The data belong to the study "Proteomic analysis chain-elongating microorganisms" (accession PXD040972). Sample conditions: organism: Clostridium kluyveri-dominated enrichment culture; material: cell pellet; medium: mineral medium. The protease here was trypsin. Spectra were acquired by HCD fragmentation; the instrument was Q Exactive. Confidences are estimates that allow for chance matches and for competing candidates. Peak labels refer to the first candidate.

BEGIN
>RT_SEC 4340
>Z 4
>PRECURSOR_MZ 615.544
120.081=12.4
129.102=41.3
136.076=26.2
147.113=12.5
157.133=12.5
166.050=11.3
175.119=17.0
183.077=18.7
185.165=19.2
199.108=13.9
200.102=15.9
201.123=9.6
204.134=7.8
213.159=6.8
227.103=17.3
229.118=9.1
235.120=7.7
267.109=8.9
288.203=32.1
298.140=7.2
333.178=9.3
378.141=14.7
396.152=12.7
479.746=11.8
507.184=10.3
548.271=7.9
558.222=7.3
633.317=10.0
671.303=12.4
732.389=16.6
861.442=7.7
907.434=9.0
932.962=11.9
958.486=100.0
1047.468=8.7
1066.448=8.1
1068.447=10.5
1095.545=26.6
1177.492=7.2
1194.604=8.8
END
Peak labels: y1 (175.119), y2 (288.203), y5 (633.317), y6 (732.389), y7 (861.442), y8 (958.486), y8^2+ (479.746), y9 (1095.545), y9^2+ (548.271), y10 (1194.604), y16^2+ (932.962), b2 (200.102), b2-NH3 (183.077), internal-LV-CO (185.165), internal-PE-CO (199.108), internal-EV-CO (201.123), internal-LV (213.159), internal-PE (227.103), internal-EV (229.118), internal-HP (235.120), internal-EH (267.109), internal-PEA (298.140), internal-EEH-H2O (378.141), internal-EEH (396.152), internal-PEAEM (558.222), internal-PEAEML (671.303)
Peptide call: AQEEHPEAEMLVHPEVSEEIR
Reliability: 99%
Modifications: none
Theoretical neutral mass: 2458.1435 Da
Share of listed intensity explained: 70%
Bond coverage: 10 of 20
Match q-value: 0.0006